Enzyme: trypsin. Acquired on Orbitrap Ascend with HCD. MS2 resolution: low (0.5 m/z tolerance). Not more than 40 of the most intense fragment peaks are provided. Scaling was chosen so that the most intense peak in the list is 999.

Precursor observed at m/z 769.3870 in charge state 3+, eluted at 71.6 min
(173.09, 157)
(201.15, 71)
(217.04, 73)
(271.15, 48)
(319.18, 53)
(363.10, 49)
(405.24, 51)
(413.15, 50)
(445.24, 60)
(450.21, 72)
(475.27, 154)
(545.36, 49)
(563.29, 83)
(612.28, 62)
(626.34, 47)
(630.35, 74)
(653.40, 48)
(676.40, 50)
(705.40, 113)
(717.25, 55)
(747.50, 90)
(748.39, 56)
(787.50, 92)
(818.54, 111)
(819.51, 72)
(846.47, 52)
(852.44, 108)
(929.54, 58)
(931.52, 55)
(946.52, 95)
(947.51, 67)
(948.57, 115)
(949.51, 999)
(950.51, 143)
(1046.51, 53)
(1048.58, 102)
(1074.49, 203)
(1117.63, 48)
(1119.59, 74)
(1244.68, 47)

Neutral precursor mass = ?
The neutral mass is 2305.139 Da, from (m/z − 1.00728) × 3.

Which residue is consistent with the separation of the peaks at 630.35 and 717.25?
The peaks are 86.90 apart, matching serine (S) with residue mass 87.03.

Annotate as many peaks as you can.
475.27 = y7^2, 545.36 = y4, 612.28 = b5-H2O, 630.35 = b5, 705.40 = y5, 717.25 = b6, 846.47 = b7, 852.44 = y6, 949.51 = y7, 950.51 = y7 13C, 1048.58 = y8, 1074.49 = b9, 1119.59 = y9

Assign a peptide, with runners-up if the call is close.
WTQTLSELDLAVPFC(cam)VNFR(+10)
Assignment confidence: confident, 99%

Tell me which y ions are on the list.
y4, y5, y6, y7, y8 and y9.